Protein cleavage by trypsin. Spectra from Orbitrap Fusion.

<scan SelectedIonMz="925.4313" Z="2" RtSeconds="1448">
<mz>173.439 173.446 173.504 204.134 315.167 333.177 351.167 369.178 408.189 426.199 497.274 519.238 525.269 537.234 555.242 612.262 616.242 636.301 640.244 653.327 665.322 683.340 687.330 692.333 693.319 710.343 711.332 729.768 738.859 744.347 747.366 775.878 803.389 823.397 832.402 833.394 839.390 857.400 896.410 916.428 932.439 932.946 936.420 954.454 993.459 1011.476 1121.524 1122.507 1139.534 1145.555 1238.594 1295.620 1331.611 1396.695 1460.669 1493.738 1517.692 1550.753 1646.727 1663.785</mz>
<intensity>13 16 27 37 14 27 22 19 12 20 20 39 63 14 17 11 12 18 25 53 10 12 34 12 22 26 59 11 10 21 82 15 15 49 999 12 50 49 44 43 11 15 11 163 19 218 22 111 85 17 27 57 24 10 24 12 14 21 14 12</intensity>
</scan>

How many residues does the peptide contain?
It contains 20 residues.

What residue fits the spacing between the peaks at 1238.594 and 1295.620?
The gap is 57.026, which matches glycine (G), residue mass 57.021.

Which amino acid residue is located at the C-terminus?
K = lysine.

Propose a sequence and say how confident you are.
GEP(ox)GPTGVQGPP(ox)GPAGEEGK
P(correct): 0.90
Other contenders: -

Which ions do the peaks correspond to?
204.134 is y2, 315.167 is y3-H2O, 333.177 is y3, 369.178 is int(P(ox)GPT), 426.199 is int(P(ox)GPTG), 519.238 is y5, 525.269 is int(P(ox)GPTGV), 537.234 is b6-H2O, 555.242 is b6, 612.262 is b7, 683.340 is a8, 687.330 is y7, 693.319 is b8-H2O, 711.332 is b8, 738.859 is y16-NH3++, 744.347 is y8, 747.366 is y16++, 775.878 is y17++, 823.397 is y18-H2O++, 832.402 is y18++, 839.390 is b9, 857.400 is y9, 896.410 is b10, 916.428 is p-H2O++, 954.454 is y10, 993.459 is b11, 1011.476 is y11, 1121.524 is y12-H2O, 1122.507 is y12-NH3, 1139.534 is y12, 1238.594 is y13, 1295.620 is y14, 1331.611 is b15, 1493.738 is y16, 1517.692 is b17, 1550.753 is y17, 1646.727 is b18, 1663.785 is y18

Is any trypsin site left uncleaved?
There are none.

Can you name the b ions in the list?
b6, b7, b8, b9, b10, b11, b15, b17 and b18.

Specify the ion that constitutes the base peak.
mz=832.402; ion=y18++; description=the last 18 residues (PGPTGVQGPPGPAGEEGK), charge 2+

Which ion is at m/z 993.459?
m/z 993.459 is b11: the first 11 residues (GEPGPTGVQGP), charge 1+.